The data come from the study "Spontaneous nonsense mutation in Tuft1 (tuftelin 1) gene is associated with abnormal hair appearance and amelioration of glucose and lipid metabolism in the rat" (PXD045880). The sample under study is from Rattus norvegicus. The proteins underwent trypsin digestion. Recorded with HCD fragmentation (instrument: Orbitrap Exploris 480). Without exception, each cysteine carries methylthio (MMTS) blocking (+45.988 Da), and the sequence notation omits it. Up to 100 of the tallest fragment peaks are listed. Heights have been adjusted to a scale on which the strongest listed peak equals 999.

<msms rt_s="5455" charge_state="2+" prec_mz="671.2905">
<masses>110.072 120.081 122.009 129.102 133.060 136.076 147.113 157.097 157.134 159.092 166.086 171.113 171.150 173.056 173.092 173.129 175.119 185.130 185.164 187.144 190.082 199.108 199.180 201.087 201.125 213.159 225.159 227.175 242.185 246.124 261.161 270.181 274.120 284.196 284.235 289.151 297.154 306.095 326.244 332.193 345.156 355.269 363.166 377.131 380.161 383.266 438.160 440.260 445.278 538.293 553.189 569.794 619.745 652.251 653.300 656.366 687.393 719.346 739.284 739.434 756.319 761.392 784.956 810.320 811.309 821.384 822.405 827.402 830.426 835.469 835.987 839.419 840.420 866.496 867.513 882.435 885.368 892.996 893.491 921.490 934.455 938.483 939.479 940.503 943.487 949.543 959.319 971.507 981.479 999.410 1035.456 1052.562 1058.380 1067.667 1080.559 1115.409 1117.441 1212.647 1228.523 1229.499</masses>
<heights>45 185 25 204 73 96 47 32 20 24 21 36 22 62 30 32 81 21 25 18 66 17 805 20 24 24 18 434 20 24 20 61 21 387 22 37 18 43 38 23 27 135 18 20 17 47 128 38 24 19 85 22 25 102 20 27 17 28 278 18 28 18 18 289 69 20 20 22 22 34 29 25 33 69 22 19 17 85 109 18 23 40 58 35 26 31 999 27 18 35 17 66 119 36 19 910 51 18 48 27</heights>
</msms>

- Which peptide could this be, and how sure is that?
  1. LLGVCASVDNCR, 0.99

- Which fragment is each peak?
  m/z 129.102: int GV-CO
m/z 157.097: int GV
m/z 171.113: int LG
m/z 175.119: y1
m/z 199.180: a2
m/z 227.175: b2
m/z 270.181: int LGV
m/z 284.196: b3
m/z 306.095: int GVC
m/z 355.269: a4
m/z 377.131: int GVCA
m/z 383.266: b4
m/z 438.160: y3
m/z 553.189: y4
m/z 652.251: y5
m/z 739.284: y6
m/z 810.320: y7
m/z 959.319: y8
m/z 1058.380: y9
m/z 1115.409: y10

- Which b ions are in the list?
  b2, b3 and b4.